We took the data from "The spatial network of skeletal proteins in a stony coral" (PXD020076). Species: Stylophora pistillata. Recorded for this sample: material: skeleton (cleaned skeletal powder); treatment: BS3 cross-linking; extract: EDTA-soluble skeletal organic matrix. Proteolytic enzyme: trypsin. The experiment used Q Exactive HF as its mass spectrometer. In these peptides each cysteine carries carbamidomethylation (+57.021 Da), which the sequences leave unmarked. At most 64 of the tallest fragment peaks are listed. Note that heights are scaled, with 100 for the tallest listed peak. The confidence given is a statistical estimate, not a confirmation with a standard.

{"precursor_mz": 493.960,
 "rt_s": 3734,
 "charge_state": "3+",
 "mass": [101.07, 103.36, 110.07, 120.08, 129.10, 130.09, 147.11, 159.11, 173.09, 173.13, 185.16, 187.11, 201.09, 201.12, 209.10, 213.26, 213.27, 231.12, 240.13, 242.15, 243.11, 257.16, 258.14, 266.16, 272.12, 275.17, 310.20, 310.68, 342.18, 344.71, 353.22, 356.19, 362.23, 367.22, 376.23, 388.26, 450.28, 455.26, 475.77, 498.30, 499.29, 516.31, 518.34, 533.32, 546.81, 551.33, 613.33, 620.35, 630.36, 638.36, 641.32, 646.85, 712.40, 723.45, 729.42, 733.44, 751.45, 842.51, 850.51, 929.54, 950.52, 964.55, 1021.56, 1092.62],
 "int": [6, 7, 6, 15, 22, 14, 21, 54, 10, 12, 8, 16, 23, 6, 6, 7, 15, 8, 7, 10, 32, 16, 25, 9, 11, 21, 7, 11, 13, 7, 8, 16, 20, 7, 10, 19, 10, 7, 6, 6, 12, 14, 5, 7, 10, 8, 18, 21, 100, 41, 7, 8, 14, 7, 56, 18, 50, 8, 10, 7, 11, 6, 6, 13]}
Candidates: {"KHALTSLVNQIQK": "99%"}
Molecular formula: C65H114N20O19
Monoisotopic mass: 1478.8569 Da
Backbone bonds with an ion: 10 of 12
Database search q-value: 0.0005
Source protein: Uncharacterized protein (AWC38_SpisGene4292, A0A2B4SPA7)
Order taken from the database: K1-H2, A3-L4
What each peak is:
* 101.07 = immonium Q
* 110.07 = immonium H
* 129.10 = y1-H2O
* 130.09 = y1-NH3
* 147.11 = y1
* 173.13 = internal-SL-CO
* 201.12 = internal-SL
* 209.10 = internal-HA
* 242.15 = internal-QI
* 243.11 = internal-NQ
* 257.16 = y2-H2O
* 258.14 = y2-NH3
* 266.16 = b2
* 275.17 = y2
* 310.68 = b6-H2O++
* 342.18 = internal-VNQ
* 356.19 = internal-NQI
* 367.22 = b7-H2O++
* 376.23 = b7++
* 388.26 = y3
* 450.28 = b4
* 455.26 = internal-LVNQ
* 498.30 = y4-H2O
* 499.29 = y4-NH3
* 516.31 = y4
* 533.32 = b5-H2O
* 546.81 = b10++
* 551.33 = b5
* 613.33 = y5-NH3
* 620.35 = b6-H2O
* 630.36 = y5
* 638.36 = b6
* 712.40 = y6-NH3
* 723.45 = a7
* 729.42 = y6
* 733.44 = b7-H2O
* 751.45 = b7
* 842.51 = y7
* 850.51 = b8
* 929.54 = y8
* 964.55 = b9
* 1092.62 = b10